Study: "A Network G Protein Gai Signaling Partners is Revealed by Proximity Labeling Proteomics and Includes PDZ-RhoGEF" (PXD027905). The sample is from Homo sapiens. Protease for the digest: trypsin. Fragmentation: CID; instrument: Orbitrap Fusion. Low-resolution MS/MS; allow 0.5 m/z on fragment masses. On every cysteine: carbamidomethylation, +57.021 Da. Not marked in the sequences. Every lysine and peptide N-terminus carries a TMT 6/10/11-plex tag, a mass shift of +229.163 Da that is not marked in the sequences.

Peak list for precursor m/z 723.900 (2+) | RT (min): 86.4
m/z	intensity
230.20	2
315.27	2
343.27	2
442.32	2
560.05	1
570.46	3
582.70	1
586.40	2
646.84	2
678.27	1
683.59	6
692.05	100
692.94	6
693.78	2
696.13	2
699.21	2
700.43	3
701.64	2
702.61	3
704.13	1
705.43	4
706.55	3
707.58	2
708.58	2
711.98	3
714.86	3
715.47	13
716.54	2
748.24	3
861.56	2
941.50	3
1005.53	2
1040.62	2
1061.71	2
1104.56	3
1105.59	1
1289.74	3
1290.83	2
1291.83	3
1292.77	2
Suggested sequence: IVQISGNSM(+15.99)PR
P(correct): 90%
Calculated monoisotopic mass: 1445.7863 Da | Bonds covered: 5 of 10 | Source protein: SAFB-like transcription modulator (SLTM, Q9NWH9) | Location: 1007-1017 | Organism: Homo sapiens
Assigned peaks:
683.59 b4
941.50 b7
570.46 b3
714.86 parent-H2O^2
1104.56 y10
343.27 b1
442.32 b2
315.27 a1
1105.59 y10 M+1